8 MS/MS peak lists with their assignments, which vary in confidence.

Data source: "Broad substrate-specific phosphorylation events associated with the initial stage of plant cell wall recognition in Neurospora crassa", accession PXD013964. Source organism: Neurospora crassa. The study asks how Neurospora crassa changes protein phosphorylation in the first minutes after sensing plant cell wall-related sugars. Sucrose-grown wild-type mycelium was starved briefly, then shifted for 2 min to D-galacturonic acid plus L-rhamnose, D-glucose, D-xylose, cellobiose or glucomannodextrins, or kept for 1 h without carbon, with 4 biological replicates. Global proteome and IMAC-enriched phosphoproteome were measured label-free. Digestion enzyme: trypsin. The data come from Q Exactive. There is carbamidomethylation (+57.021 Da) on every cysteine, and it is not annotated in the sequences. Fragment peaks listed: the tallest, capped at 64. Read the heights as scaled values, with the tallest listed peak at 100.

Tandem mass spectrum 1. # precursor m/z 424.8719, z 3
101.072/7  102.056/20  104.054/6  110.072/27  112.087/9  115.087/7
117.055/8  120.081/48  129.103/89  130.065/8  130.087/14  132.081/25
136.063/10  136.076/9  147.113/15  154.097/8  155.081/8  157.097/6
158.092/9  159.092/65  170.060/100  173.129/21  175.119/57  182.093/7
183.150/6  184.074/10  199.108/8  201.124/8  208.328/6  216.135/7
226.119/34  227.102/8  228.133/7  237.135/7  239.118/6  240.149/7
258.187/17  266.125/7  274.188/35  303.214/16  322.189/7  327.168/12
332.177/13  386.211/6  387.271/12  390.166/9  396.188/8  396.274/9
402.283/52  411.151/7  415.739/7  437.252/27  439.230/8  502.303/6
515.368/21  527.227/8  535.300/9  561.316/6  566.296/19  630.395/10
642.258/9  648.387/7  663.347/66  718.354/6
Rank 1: ESKS[+79.9663]MDLVRK
Chance of being right: 80%
Alternatives: ES[+79.9663]KSMDLVRK, 20%
Fragment annotation for the first candidate:
101.072/7 [unassigned]  102.056/20 [a1]  104.054/6 [immonium M]  110.072/27 [unassigned]  112.087/9 [immonium R-NH3]  115.087/7 [unassigned]
117.055/8 [unassigned]  120.081/48 [unassigned]  129.103/89 [y1-H2O]  130.065/8 [unassigned]  130.087/14 [y1-NH3]  132.081/25 [unassigned]
136.063/10 [unassigned]  136.076/9 [unassigned]  147.113/15 [y1]  154.097/8 [unassigned]  155.081/8 [unassigned]  157.097/6 [unassigned]
158.092/9 [unassigned]  159.092/65 [unassigned]  170.060/100 [unassigned]  173.129/21 [unassigned]  175.119/57 [unassigned]  182.093/7 [unassigned]
183.150/6 [unassigned]  184.074/10 [unassigned]  199.108/8 [unassigned]  201.124/8 [unassigned]  208.328/6 [unassigned]  216.135/7 [unassigned]
226.119/34 [unassigned]  227.102/8 [unassigned]  228.133/7 [unassigned]  237.135/7 [unassigned]  239.118/6 [unassigned]  240.149/7 [unassigned]
258.187/17 [y4(2+)]  266.125/7 [unassigned]  274.188/35 [unassigned]  303.214/16 [y2]  322.189/7 [unassigned]  327.168/12 [b3-H2O]
332.177/13 [unassigned]  386.211/6 [unassigned]  387.271/12 [unassigned]  390.166/9 [unassigned]  396.188/8 [unassigned]  396.274/9 [unassigned]
402.283/52 [y3]  411.151/7 [unassigned]  415.739/7 [unassigned]  437.252/27 [unassigned]  439.230/8 [unassigned]  502.303/6 [unassigned]
515.368/21 [y4]  527.227/8 [unassigned]  535.300/9 [unassigned]  561.316/6 [unassigned]  566.296/19 [unassigned]  630.395/10 [y5]
642.258/9 [unassigned]  648.387/7 [unassigned]  663.347/66 [unassigned]  718.354/6 [unassigned]

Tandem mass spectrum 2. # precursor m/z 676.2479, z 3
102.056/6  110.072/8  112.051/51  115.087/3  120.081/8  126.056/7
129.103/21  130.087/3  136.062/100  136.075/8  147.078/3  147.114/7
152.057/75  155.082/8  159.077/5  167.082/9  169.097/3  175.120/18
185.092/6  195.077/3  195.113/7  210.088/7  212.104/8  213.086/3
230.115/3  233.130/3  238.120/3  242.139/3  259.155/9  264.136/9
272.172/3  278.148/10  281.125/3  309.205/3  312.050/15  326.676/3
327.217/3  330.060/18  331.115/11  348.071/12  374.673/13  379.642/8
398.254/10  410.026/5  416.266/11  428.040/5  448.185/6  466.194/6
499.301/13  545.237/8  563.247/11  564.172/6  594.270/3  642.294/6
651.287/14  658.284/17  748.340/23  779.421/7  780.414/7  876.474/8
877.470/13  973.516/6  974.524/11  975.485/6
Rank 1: SAS[+79.9663]PNPYGGSS[+79.9663]NPGSMNSR
Chance of being right: 35%
Alternatives: SAS[+79.9663]PNPYGGS[+79.9663]SNPGSMNSR, 25%; SASPNPYGGS[+79.9663]S[+79.9663]NPGSMNSR, 10%
Fragment annotation for the first candidate:
102.056/6 [unassigned]  110.072/8 [unassigned]  112.051/51 [unassigned]  115.087/3 [unassigned]  120.081/8 [unassigned]  126.056/7 [unassigned]
129.103/21 [unassigned]  130.087/3 [unassigned]  136.062/100 [unassigned]  136.075/8 [immonium Y]  147.078/3 [unassigned]  147.114/7 [unassigned]
152.057/75 [unassigned]  155.082/8 [unassigned]  159.077/5 [b2]  167.082/9 [unassigned]  169.097/3 [unassigned]  175.120/18 [y1]
185.092/6 [unassigned]  195.077/3 [unassigned]  195.113/7 [unassigned]  210.088/7 [unassigned]  212.104/8 [unassigned]  213.086/3 [unassigned]
230.115/3 [unassigned]  233.130/3 [unassigned]  238.120/3 [unassigned]  242.139/3 [unassigned]  259.155/9 [unassigned]  264.136/9 [unassigned]
272.172/3 [unassigned]  278.148/10 [unassigned]  281.125/3 [unassigned]  309.205/3 [unassigned]  312.050/15 [unassigned]  326.676/3 [unassigned]
327.217/3 [unassigned]  330.060/18 [unassigned]  331.115/11 [unassigned]  348.071/12 [unassigned]  374.673/13 [y7(2+)]  379.642/8 [unassigned]
398.254/10 [unassigned]  410.026/5 [unassigned]  416.266/11 [unassigned]  428.040/5 [unassigned]  448.185/6 [unassigned]  466.194/6 [unassigned]
499.301/13 [unassigned]  545.237/8 [unassigned]  563.247/11 [unassigned]  564.172/6 [unassigned]  594.270/3 [y5]  642.294/6 [unassigned]
651.287/14 [y6]  658.284/17 [unassigned]  748.340/23 [y7]  779.421/7 [unassigned]  780.414/7 [unassigned]  876.474/8 [unassigned]
877.470/13 [unassigned]  973.516/6 [unassigned]  974.524/11 [unassigned]  975.485/6 [unassigned]

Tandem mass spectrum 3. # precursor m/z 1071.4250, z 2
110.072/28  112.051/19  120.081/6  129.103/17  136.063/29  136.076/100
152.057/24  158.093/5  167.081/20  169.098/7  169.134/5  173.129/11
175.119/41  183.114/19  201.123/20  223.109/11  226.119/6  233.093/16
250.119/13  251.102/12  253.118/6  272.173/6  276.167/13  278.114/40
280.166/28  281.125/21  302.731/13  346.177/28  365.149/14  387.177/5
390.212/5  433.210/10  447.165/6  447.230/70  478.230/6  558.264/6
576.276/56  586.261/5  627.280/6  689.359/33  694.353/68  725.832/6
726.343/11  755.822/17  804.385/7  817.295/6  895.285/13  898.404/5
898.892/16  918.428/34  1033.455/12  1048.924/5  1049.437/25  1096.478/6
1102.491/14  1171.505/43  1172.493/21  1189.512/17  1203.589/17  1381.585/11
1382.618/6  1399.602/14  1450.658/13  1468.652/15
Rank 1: LSYNPS[+79.9663]LSS[+79.9663]DNDIEGNTR
Chance of being right: 85%
Alternatives: LSYNPS[+79.9663]LS[+79.9663]SDNDIEGNTR, 10%
Matched intensity: 48%
Bonds covered: 11 of 17
Residues whose order the peaks leave open: L1-S2, Y3-N4, P5-S9
Fragment annotation for the first candidate:
110.072/28 [unassigned]  112.051/19 [unassigned]  120.081/6 [unassigned]  129.103/17 [unassigned]  136.063/29 [unassigned]  136.076/100 [immonium Y]
152.057/24 [unassigned]  158.093/5 [y1-NH3]  167.081/20 [unassigned]  169.098/7 [unassigned]  169.134/5 [unassigned]  173.129/11 [a2]
175.119/41 [y1]  183.114/19 [b2-H2O]  201.123/20 [b2]  223.109/11 [int(SY-CO)]  226.119/6 [unassigned]  233.093/16 [int(SY-H2O)]
250.119/13 [int(YN-CO)]  251.102/12 [int(SY)]  253.118/6 [unassigned]  272.173/6 [unassigned]  276.167/13 [y2]  278.114/40 [int(YN)]
280.166/28 [unassigned]  281.125/21 [unassigned]  302.731/13 [unassigned]  346.177/28 [b3-H2O]  365.149/14 [unassigned]  387.177/5 [unassigned]
390.212/5 [y3]  433.210/10 [unassigned]  447.165/6 [unassigned]  447.230/70 [y4]  478.230/6 [b4]  558.264/6 [unassigned]
576.276/56 [y5]  586.261/5 [unassigned]  627.280/6 [unassigned]  689.359/33 [y6]  694.353/68 [unassigned]  725.832/6 [unassigned]
726.343/11 [unassigned]  755.822/17 [unassigned]  804.385/7 [y7]  817.295/6 [unassigned]  895.285/13 [unassigned]  898.404/5 [unassigned]
898.892/16 [unassigned]  918.428/34 [y8]  1033.455/12 [y9]  1048.924/5 [unassigned]  1049.437/25 [unassigned]  1096.478/6 [unassigned]
1102.491/14 [unassigned]  1171.505/43 [unassigned]  1172.493/21 [unassigned]  1189.512/17 [y11-H3PO4]  1203.589/17 [unassigned]  1381.585/11 [unassigned]
1382.618/6 [unassigned]  1399.602/14 [unassigned]  1450.658/13 [unassigned]  1468.652/15 [unassigned]

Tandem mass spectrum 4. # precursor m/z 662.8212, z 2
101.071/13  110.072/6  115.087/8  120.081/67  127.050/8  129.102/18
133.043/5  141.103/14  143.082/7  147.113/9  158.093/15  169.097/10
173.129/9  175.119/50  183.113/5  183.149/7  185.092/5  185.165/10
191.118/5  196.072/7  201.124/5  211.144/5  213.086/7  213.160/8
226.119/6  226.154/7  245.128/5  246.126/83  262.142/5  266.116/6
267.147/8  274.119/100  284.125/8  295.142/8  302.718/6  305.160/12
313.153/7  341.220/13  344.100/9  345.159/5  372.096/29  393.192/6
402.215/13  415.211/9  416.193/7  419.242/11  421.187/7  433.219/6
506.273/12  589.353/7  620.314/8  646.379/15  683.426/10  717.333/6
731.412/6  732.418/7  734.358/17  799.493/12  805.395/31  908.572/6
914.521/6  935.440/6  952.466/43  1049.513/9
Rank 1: GS[+79.9663]SVDPITLLDK
Chance of being right: 45%
Alternatives: GSS[+79.9663]VDPITLLDK, 45%
Fragment annotation for the first candidate:
101.071/13 [unassigned]  110.072/6 [unassigned]  115.087/8 [unassigned]  120.081/67 [unassigned]  127.050/8 [b2-H3PO4]  129.102/18 [y1-H2O]
133.043/5 [unassigned]  141.103/14 [unassigned]  143.082/7 [unassigned]  147.113/9 [y1]  158.093/15 [unassigned]  169.097/10 [unassigned]
173.129/9 [unassigned]  175.119/50 [unassigned]  183.113/5 [unassigned]  183.149/7 [unassigned]  185.092/5 [unassigned]  185.165/10 [unassigned]
191.118/5 [unassigned]  196.072/7 [unassigned]  201.124/5 [unassigned]  211.144/5 [unassigned]  213.086/7 [unassigned]  213.160/8 [unassigned]
226.119/6 [unassigned]  226.154/7 [unassigned]  245.128/5 [unassigned]  246.126/83 [unassigned]  262.142/5 [y2]  266.116/6 [unassigned]
267.147/8 [unassigned]  274.119/100 [unassigned]  284.125/8 [unassigned]  295.142/8 [unassigned]  302.718/6 [unassigned]  305.160/12 [unassigned]
313.153/7 [b4-H3PO4]  341.220/13 [unassigned]  344.100/9 [unassigned]  345.159/5 [unassigned]  372.096/29 [unassigned]  393.192/6 [unassigned]
402.215/13 [unassigned]  415.211/9 [unassigned]  416.193/7 [unassigned]  419.242/11 [unassigned]  421.187/7 [unassigned]  433.219/6 [unassigned]
506.273/12 [unassigned]  589.353/7 [y5]  620.314/8 [unassigned]  646.379/15 [unassigned]  683.426/10 [unassigned]  717.333/6 [unassigned]
731.412/6 [unassigned]  732.418/7 [unassigned]  734.358/17 [unassigned]  799.493/12 [y7]  805.395/31 [unassigned]  908.572/6 [unassigned]
914.521/6 [y8]  935.440/6 [unassigned]  952.466/43 [unassigned]  1049.513/9 [unassigned]

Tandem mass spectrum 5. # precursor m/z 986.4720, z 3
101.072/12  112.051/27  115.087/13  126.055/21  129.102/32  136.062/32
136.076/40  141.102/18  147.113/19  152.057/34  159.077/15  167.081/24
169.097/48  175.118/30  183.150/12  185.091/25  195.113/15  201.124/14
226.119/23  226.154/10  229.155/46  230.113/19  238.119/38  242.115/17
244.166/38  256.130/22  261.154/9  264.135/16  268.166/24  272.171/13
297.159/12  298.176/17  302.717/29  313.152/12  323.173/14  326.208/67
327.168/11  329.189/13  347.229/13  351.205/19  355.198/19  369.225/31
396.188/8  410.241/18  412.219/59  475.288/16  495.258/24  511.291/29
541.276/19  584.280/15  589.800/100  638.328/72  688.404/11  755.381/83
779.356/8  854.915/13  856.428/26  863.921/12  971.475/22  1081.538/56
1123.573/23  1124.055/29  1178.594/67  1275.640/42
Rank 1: TGS[+79.9663]PAVTPGPGHNLSAASPPPQTPGGSQGPR
Chance of being right: 30%
Alternatives: TGSPAVT[+79.9663]PGPGHNLSAASPPPQTPGGSQGPR, 20%; TGSPAVTPGPGHNLS[+79.9663]AASPPPQTPGGSQGPR, 15%; TGSPAVTPGPGHNLSAAS[+79.9663]PPPQTPGGSQGPR, 15%
Fragment annotation for the first candidate:
101.072/12 [immonium Q]  112.051/27 [unassigned]  115.087/13 [unassigned]  126.055/21 [unassigned]  129.102/32 [unassigned]  136.062/32 [unassigned]
136.076/40 [unassigned]  141.102/18 [unassigned]  147.113/19 [unassigned]  152.057/34 [unassigned]  159.077/15 [b2]  167.081/24 [unassigned]
169.097/48 [unassigned]  175.118/30 [y1]  183.150/12 [unassigned]  185.091/25 [unassigned]  195.113/15 [unassigned]  201.124/14 [unassigned]
226.119/23 [unassigned]  226.154/10 [unassigned]  229.155/46 [unassigned]  230.113/19 [int(SAA)]  238.119/38 [int(TPG-H2O)]  242.115/17 [unassigned]
244.166/38 [unassigned]  256.130/22 [int(TPG)]  261.154/9 [unassigned]  264.135/16 [y5-NH3(2+)]  268.166/24 [int(PAV)]  272.171/13 [y2]
297.159/12 [unassigned]  298.176/17 [int(VTP)]  302.717/29 [unassigned]  313.152/12 [int(TPGG)]  323.173/14 [int(PPQ)]  326.208/67 [unassigned]
327.168/11 [int(PQT)]  329.189/13 [y3]  347.229/13 [unassigned]  351.205/19 [unassigned]  355.198/19 [int(VTPG)]  369.225/31 [unassigned]
396.188/8 [b5-H3PO4]  410.241/18 [unassigned]  412.219/59 [unassigned]  475.288/16 [unassigned]  495.258/24 [b6-H3PO4]  511.291/29 [unassigned]
541.276/19 [y11(2+)]  584.280/15 [y6-NH3]  589.800/100 [y12(2+)]  638.328/72 [y13(2+)]  688.404/11 [unassigned]  755.381/83 [y8]
779.356/8 [unassigned]  854.915/13 [unassigned]  856.428/26 [y9]  863.921/12 [unassigned]  971.475/22 [unassigned]  1081.538/56 [y11]
1123.573/23 [y24-H2O(2+)]  1124.055/29 [y24-NH3(2+)]  1178.594/67 [y12]  1275.640/42 [y13]

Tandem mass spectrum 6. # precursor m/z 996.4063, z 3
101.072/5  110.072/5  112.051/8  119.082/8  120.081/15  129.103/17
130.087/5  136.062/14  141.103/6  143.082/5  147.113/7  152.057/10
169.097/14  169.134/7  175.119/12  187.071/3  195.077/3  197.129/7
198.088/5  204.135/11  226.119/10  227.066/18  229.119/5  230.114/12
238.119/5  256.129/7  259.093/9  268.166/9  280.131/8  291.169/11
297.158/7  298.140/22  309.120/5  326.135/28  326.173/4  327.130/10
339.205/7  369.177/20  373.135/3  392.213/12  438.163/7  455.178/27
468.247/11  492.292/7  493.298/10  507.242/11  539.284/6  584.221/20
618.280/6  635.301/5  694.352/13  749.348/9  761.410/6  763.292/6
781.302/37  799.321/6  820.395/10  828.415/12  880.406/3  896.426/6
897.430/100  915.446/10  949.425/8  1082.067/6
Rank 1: TQGGNGEIEGTFDCQSNNEEANQDTSGK
Chance of being right: 90%
Matched intensity: 20%
Bonds covered: 9 of 27
Residues whose order the peaks leave open: T1-Q2, G3-E19, E20-A21
Fragment annotation:
101.072/5 [immonium Q]  110.072/5 [unassigned]  112.051/8 [unassigned]  119.082/8 [unassigned]  120.081/15 [immonium F]  129.103/17 [y1-H2O]
130.087/5 [y1-NH3]  136.062/14 [unassigned]  141.103/6 [unassigned]  143.082/5 [unassigned]  147.113/7 [y1]  152.057/10 [unassigned]
169.097/14 [unassigned]  169.134/7 [unassigned]  175.119/12 [unassigned]  187.071/3 [unassigned]  195.077/3 [unassigned]  197.129/7 [unassigned]
198.088/5 [unassigned]  204.135/11 [y2]  226.119/10 [unassigned]  227.066/18 [unassigned]  229.119/5 [unassigned]  230.114/12 [b2]
238.119/5 [unassigned]  256.129/7 [unassigned]  259.093/9 [unassigned]  268.166/9 [unassigned]  280.131/8 [unassigned]  291.169/11 [y3]
297.158/7 [unassigned]  298.140/22 [unassigned]  309.120/5 [unassigned]  326.135/28 [unassigned]  326.173/4 [unassigned]  327.130/10 [b4-NH3]
339.205/7 [unassigned]  369.177/20 [unassigned]  373.135/3 [unassigned]  392.213/12 [y4]  438.163/7 [unassigned]  455.178/27 [unassigned]
468.247/11 [unassigned]  492.292/7 [unassigned]  493.298/10 [unassigned]  507.242/11 [y5]  539.284/6 [unassigned]  584.221/20 [unassigned]
618.280/6 [y6-NH3]  635.301/5 [y6]  694.352/13 [unassigned]  749.348/9 [y7]  761.410/6 [unassigned]  763.292/6 [unassigned]
781.302/37 [unassigned]  799.321/6 [unassigned]  820.395/10 [unassigned]  828.415/12 [unassigned]  880.406/3 [unassigned]  896.426/6 [unassigned]
897.430/100 [unassigned]  915.446/10 [unassigned]  949.425/8 [y9]  1082.067/6 [unassigned]

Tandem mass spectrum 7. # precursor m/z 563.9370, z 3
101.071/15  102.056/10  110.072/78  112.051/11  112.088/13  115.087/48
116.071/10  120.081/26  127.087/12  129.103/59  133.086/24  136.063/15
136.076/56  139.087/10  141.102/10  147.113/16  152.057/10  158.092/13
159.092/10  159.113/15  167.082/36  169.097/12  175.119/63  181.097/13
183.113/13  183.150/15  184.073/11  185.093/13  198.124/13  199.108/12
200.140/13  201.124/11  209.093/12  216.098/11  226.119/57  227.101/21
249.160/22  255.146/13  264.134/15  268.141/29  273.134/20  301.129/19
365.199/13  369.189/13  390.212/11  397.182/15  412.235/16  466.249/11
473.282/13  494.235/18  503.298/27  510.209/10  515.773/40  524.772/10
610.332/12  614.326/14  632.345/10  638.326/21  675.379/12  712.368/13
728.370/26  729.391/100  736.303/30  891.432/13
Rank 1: SVRS[+79.9663]PEPQPELSQR
Chance of being right: 55%
Alternatives: S[+79.9663]VRSPEPQPELSQR, 45%
Fragment annotation for the first candidate:
101.071/15 [immonium Q]  102.056/10 [immonium E]  110.072/78 [unassigned]  112.051/11 [unassigned]  112.088/13 [immonium R-NH3]  115.087/48 [unassigned]
116.071/10 [unassigned]  120.081/26 [unassigned]  127.087/12 [unassigned]  129.103/59 [unassigned]  133.086/24 [unassigned]  136.063/15 [unassigned]
136.076/56 [unassigned]  139.087/10 [unassigned]  141.102/10 [unassigned]  147.113/16 [unassigned]  152.057/10 [unassigned]  158.092/13 [y1-NH3]
159.092/10 [unassigned]  159.113/15 [a2]  167.082/36 [unassigned]  169.097/12 [b2-H2O]  175.119/63 [y1]  181.097/13 [unassigned]
183.113/13 [unassigned]  183.150/15 [unassigned]  184.073/11 [unassigned]  185.093/13 [unassigned]  198.124/13 [unassigned]  199.108/12 [unassigned]
200.140/13 [unassigned]  201.124/11 [unassigned]  209.093/12 [unassigned]  216.098/11 [unassigned]  226.119/57 [unassigned]  227.101/21 [unassigned]
249.160/22 [unassigned]  255.146/13 [b5-H3PO4(2+)]  264.134/15 [unassigned]  268.141/29 [unassigned]  273.134/20 [unassigned]  301.129/19 [unassigned]
365.199/13 [y6(2+)]  369.189/13 [unassigned]  390.212/11 [y3]  397.182/15 [unassigned]  412.235/16 [b4-H3PO4]  466.249/11 [unassigned]
473.282/13 [unassigned]  494.235/18 [unassigned]  503.298/27 [y4]  510.209/10 [b4]  515.773/40 [unassigned]  524.772/10 [unassigned]
610.332/12 [unassigned]  614.326/14 [y5-H2O]  632.345/10 [y5]  638.326/21 [b6-H3PO4]  675.379/12 [unassigned]  712.368/13 [y6-NH3]
728.370/26 [unassigned]  729.391/100 [y6]  736.303/30 [b6]  891.432/13 [unassigned]

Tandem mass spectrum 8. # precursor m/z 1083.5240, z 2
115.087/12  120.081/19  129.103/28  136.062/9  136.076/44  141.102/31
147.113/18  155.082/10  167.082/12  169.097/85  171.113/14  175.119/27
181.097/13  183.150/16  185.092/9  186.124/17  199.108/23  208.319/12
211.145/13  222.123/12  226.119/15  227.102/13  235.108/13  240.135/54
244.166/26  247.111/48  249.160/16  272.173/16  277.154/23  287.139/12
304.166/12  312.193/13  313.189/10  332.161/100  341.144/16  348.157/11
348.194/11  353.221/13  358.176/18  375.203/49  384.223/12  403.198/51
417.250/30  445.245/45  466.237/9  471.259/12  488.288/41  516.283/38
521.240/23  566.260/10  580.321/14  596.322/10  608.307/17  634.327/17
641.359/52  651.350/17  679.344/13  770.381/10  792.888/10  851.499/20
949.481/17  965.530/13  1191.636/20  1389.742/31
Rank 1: APAYLYPTPENPLGTVAS[+79.9663]PK
Chance of being right: 90%
Matched intensity: 60%
Bonds covered: 8 of 19
Residues whose order the peaks leave open: A1-P2, P7-N11, P12-S18
Fragment annotation:
115.087/12 [unassigned]  120.081/19 [unassigned]  129.103/28 [y1-H2O]  136.062/9 [unassigned]  136.076/44 [immonium Y]  141.102/31 [a2]
147.113/18 [y1]  155.082/10 [unassigned]  167.082/12 [unassigned]  169.097/85 [b2]  171.113/14 [unassigned]  175.119/27 [unassigned]
181.097/13 [unassigned]  183.150/16 [unassigned]  185.092/9 [unassigned]  186.124/17 [unassigned]  199.108/23 [unassigned]  208.319/12 [unassigned]
211.145/13 [unassigned]  222.123/12 [b3-H2O]  226.119/15 [unassigned]  227.102/13 [unassigned]  235.108/13 [unassigned]  240.135/54 [b3]
244.166/26 [y2]  247.111/48 [unassigned]  249.160/16 [unassigned]  272.173/16 [unassigned]  277.154/23 [unassigned]  287.139/12 [unassigned]
304.166/12 [unassigned]  312.193/13 [unassigned]  313.189/10 [y3-H3PO4]  332.161/100 [int(PAY)]  341.144/16 [int(PEN)]  348.157/11 [unassigned]
348.194/11 [int(AYL)]  353.221/13 [unassigned]  358.176/18 [unassigned]  375.203/49 [a4]  384.223/12 [y4-H3PO4]  403.198/51 [b4]
417.250/30 [unassigned]  445.245/45 [int(PAYL)]  466.237/9 [unassigned]  471.259/12 [unassigned]  488.288/41 [a5]  516.283/38 [b5]
521.240/23 [unassigned]  566.260/10 [unassigned]  580.321/14 [unassigned]  596.322/10 [y12-H3PO4(2+)]  608.307/17 [int(PAYLY)]  634.327/17 [unassigned]
641.359/52 [y7-H3PO4]  651.350/17 [a6]  679.344/13 [b6]  770.381/10 [unassigned]  792.888/10 [unassigned]  851.499/20 [y9-H3PO4]
949.481/17 [y9]  965.530/13 [unassigned]  1191.636/20 [y12-H3PO4]  1389.742/31 [y14-H3PO4]